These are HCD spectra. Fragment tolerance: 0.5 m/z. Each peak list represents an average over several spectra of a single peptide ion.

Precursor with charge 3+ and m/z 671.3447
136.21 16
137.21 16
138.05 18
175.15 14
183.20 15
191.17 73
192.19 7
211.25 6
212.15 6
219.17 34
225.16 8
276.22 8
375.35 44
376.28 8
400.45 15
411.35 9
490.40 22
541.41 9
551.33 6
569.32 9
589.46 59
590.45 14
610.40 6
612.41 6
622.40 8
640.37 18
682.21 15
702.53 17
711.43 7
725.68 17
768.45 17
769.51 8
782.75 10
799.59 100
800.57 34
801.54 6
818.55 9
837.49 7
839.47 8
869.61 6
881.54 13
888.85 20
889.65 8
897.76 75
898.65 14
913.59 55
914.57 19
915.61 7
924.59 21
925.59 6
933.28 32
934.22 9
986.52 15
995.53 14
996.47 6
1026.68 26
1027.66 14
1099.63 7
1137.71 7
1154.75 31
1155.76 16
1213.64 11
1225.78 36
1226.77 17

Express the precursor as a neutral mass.
It comes to 2011.012 Da, via (m/z − 1.00728) × 3.

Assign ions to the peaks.
175.15 (y1), 375.35 (y3), 490.40 (y4), 589.46 (y5), 702.53 (y6), 799.59 (y7), 400.45 (y7(2+)), 913.59 (y8), 1026.68 (y9), 1154.75 (y10), 1225.78 (y11), 682.21 (y12(2+)), 725.68 (y13(2+)), 818.55 (y15(2+)), 897.76 (y17(2+)), 933.28 (y18(2+)), 219.17 (b2), 276.22 (b3), 986.52 (b10), 1099.63 (b11), 1213.64 (b12), 1137.71 (y10-NH3), 541.41 (b11-H2O(2+)), 191.17 (a2), 376.28 (y3 13C), 590.45 (y5 13C), 800.57 (y7 13C), 914.57 (y8 13C), 1027.66 (y9 13C), 1155.76 (y10 13C), 1226.77 (y11 13C)

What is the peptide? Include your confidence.
FAGTADSHAQINPIVDSIR (confidence 0.99)

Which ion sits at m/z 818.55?
The ion y15(2+) gives the peak at m/z 818.55; it corresponds to the last 15 residues (ADSHAQINPIVDSIR), charge 2+.

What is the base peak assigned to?
m/z 799.59 = y7; the last 7 residues (PIVDSIR), charge 1+.